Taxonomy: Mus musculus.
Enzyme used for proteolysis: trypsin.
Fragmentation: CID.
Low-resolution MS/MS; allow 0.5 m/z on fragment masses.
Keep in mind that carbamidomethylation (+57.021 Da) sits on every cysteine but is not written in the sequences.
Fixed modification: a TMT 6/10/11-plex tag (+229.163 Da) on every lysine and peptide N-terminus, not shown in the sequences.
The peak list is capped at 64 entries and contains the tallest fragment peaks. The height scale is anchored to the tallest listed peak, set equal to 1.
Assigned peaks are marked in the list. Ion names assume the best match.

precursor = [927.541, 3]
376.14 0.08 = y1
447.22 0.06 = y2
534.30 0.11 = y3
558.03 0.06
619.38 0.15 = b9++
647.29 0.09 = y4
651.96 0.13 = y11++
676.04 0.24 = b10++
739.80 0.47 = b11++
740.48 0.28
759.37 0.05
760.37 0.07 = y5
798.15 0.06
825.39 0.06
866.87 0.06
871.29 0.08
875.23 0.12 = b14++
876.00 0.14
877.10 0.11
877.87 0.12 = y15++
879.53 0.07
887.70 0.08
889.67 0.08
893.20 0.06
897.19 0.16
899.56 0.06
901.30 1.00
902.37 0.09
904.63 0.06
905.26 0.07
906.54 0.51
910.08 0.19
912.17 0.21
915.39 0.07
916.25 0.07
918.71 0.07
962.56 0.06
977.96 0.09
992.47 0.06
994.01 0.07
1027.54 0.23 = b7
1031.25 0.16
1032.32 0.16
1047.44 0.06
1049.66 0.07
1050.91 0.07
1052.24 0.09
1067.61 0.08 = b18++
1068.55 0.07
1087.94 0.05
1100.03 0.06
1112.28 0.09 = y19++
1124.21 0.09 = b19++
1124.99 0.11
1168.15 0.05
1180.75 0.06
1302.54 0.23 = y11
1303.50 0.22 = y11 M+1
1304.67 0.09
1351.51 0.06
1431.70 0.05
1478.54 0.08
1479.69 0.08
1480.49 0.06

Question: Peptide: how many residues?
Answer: The peptide is 22 residues long.

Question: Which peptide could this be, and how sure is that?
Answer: GRDWGLLPLLQPSSPSSLLSAK [99%]

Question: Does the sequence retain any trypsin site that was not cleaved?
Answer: 1 missed: after R2.

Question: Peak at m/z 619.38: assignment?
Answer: It is b9++ at m/z 619.38: the first 9 residues (GRDWGLLPL), charge 2+.

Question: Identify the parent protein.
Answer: Speckle targeted PIP5K1A-regulated poly(A) polymerase (Tut1, Q8R3F9), residues 589 to 610.

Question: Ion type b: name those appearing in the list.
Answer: b7, b9, b10, b11, b14, b18 and b19.